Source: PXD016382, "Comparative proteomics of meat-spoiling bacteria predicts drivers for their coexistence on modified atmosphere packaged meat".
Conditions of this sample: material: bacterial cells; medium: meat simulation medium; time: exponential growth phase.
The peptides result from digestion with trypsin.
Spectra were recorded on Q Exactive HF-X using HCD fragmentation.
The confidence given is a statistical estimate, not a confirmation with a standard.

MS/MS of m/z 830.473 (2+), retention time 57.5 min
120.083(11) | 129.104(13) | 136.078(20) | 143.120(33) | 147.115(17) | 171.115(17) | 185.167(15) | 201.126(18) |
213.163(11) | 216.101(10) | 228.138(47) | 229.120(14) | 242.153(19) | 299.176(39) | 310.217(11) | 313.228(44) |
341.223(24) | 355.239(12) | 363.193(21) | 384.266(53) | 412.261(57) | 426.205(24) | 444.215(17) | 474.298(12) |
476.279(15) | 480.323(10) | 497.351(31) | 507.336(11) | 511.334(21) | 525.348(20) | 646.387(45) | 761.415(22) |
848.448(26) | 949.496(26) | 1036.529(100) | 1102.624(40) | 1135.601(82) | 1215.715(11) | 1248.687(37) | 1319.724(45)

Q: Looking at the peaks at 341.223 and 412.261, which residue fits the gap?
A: Observed 71.038, residue mass 71.037, matched to alanine (A).

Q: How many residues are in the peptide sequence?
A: 17 residues.

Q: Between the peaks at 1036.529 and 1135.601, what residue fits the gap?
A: The separation is 99.072, consistent with valine (V) at residue mass 99.068.

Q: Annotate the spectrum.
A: 1036.529 is y10; 1135.601 is y11; 412.261 is b5; 384.266 is a5; 228.138 is b3; 1319.724 is y13; 313.228 is a4; 1248.687 is y12; 143.120 is a2; 497.351 is a6; 848.448 is y8; 949.496 is y9; 341.223 is b4; 761.415 is y7; 363.193 is y3; 525.348 is b6; 242.153 is int. GIA; 171.115 is b2; 147.115 is y1; 185.167 is int. IV-CO; 476.279 is y4; 129.104 is y1-H2O; 355.239 is int. LGIA; 213.163 is int. IV; 507.336 is b6-H2O

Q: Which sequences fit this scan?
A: {"GLGIAIVSTSEGVITDK": "99%"}

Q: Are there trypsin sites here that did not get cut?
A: Zero.